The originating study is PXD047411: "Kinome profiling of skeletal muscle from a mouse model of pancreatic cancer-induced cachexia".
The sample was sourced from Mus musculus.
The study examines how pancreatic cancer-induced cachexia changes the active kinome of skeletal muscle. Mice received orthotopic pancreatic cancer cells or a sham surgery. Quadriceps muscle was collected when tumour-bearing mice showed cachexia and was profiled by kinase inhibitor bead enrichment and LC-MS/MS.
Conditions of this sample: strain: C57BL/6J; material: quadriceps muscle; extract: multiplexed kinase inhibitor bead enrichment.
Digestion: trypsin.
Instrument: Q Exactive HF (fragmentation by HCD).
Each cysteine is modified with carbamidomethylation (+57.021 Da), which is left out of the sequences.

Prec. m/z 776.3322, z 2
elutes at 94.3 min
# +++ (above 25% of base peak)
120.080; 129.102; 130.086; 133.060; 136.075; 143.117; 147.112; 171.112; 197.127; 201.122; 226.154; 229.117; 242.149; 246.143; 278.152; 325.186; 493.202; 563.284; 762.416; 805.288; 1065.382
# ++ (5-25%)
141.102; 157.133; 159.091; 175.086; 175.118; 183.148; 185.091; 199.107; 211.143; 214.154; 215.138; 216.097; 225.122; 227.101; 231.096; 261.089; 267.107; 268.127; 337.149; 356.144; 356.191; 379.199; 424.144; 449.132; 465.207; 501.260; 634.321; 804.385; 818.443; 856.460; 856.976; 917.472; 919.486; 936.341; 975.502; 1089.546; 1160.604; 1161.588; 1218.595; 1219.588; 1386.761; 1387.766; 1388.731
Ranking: {"M(+15.99)EGDLNEMEIQLN": 0.75, "MEGDLNEM(+15.99)EIQLN": 0.25}
The peaks do not settle the modification site.
Observed mass: 1550.650 Da
Labelled peaks for the first candidate: 133.060 is y1, 229.117 is y2-NH3, 246.143 is y2, 356.191 is y3-H2O, 449.132 is b4, 936.341 is b8, 1065.382 is b9